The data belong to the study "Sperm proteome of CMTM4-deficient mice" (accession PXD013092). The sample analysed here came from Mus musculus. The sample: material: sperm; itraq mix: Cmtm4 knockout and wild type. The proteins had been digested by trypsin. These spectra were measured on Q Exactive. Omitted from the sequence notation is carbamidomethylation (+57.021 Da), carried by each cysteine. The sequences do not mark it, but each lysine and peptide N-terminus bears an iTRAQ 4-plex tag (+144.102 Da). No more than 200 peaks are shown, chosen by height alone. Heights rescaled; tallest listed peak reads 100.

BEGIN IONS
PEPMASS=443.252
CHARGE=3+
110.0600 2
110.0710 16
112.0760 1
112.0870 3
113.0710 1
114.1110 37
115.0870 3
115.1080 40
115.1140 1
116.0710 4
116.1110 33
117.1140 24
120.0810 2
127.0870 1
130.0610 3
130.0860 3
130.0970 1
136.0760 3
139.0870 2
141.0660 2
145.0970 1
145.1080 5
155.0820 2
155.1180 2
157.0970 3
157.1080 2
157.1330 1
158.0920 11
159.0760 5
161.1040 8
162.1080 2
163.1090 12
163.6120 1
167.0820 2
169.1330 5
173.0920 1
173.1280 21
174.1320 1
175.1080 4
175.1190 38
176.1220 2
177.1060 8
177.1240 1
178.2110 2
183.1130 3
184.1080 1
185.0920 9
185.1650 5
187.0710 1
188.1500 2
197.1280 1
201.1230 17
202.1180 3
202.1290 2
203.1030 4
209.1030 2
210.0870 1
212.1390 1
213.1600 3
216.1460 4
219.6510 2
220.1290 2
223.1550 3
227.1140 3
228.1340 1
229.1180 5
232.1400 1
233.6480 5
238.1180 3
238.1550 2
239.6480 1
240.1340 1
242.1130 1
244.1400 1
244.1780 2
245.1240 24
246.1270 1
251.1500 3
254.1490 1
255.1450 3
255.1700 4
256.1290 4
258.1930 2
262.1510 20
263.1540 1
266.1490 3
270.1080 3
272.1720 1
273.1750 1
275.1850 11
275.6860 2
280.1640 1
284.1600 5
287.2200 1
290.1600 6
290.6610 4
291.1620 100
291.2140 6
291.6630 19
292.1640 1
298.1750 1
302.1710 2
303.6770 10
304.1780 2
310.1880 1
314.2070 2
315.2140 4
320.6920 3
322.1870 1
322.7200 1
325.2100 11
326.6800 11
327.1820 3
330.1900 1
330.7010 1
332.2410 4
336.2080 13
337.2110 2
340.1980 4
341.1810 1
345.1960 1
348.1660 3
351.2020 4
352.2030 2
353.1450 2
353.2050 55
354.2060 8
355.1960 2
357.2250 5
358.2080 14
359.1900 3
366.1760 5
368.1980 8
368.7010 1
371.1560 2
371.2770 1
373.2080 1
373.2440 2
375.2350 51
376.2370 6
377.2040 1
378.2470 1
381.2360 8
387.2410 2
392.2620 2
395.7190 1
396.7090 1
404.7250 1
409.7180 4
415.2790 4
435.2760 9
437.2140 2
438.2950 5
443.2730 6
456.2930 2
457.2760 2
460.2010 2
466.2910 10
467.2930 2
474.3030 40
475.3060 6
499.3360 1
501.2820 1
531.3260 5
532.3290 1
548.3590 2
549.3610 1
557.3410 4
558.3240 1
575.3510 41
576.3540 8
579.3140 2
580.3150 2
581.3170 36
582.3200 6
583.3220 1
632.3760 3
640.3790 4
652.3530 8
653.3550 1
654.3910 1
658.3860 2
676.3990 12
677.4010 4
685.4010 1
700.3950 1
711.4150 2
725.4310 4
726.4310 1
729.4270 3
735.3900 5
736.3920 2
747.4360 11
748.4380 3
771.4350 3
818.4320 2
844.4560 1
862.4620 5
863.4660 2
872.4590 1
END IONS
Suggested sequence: AHLDATTVLSR
Confidence: 0.99
PTMs: only the fixed ones; Monoisotopic mass: 1326.7377 Da; Share of listed intensity explained: 75%; Cleavages seen: 10 of 10; Neutral mass: 1326.734 Da; Peptide ends: one end was not made by the enzyme
Ion assignments: 110.0710 (H immonium); 112.0870 (R-NH3 immonium); 114.1110 (reporter ion); 115.1080 (reporter ion); 115.1140 (reporter ion); 116.1110 (reporter ion); 117.1140 (reporter ion); 145.0970 (internal AT-CO); 145.1080 (tag ion); 155.0820 (internal AT-H2O); 157.1080 (y1-H2O); 158.0920 (y1-NH3); 159.0760 (internal DA-CO); 173.0920 (internal AT); 173.1280 (internal TV-CO); 174.1320 (internal TV-CO 13C); 175.1080 (internal TT-CO); 175.1190 (y1); 176.1220 (y1 13C); 177.1060 (b2(2+)); 183.1130 (internal TV-H2O); 185.0920 (internal TT-H2O); 185.1650 (internal VL-CO); 187.0710 (internal DA); 188.1500 (a1); 201.1230 (internal TV); 203.1030 (internal TT); 213.1600 (internal VL); 216.1460 (b1); 223.1550 (internal HL-CO); 229.1180 (internal LD); 233.6480 (b3(2+)); 244.1400 (y2-H2O); 245.1240 (y2-NH3); 246.1270 (y2-NH3 13C); 251.1500 (internal HL); 262.1510 (y2); 263.1540 (y2 13C); 284.1600 (internal TTV-H2O); 291.1620 (b4(2+)); 291.6630 (b4(2+) 13C); 292.1640 (b4(2+) 13C2); 302.1710 (internal TTV); 314.2070 (internal TVL); 325.2100 (a2); 326.6800 (b5(2+)); 327.1820 (b5(2+) 13C); 330.1900 (y6-NH3(2+)); 353.2050 (b2); 354.2060 (b2 13C); 357.2250 (y3-H2O); 358.2080 (y3-NH3); 366.1760 (internal HLD); 368.1980 (b6-H2O(2+)); 368.7010 (b6-H2O(2+) 13C); 373.2080 (internal ATTV); 375.2350 (y3); 376.2370 (y3 13C); 377.2040 (b6(2+)); 437.2140 (internal HLDA); 438.2950 (a3); 456.2930 (y4-H2O); 457.2760 (y4-NH3); 466.2910 (b3); 467.2930 (b3 13C); 474.3030 (y4); 475.3060 (y4 13C); 557.3410 (y5-H2O); 558.3240 (y5-NH3); 575.3510 (y5); 576.3540 (y5 13C); 581.3170 (b4); 582.3200 (b4 13C); 583.3220 (b4 13C2); 652.3530 (b5); 653.3550 (b5 13C); 658.3860 (y6-H2O); 676.3990 (y6); 677.4010 (y6 13C); 729.4270 (y7-H2O); 735.3900 (b6-H2O); 736.3920 (b6-H2O 13C); 747.4360 (y7); 748.4380 (y7 13C); 844.4560 (y8-H2O); 862.4620 (y8); 863.4660 (y8 13C)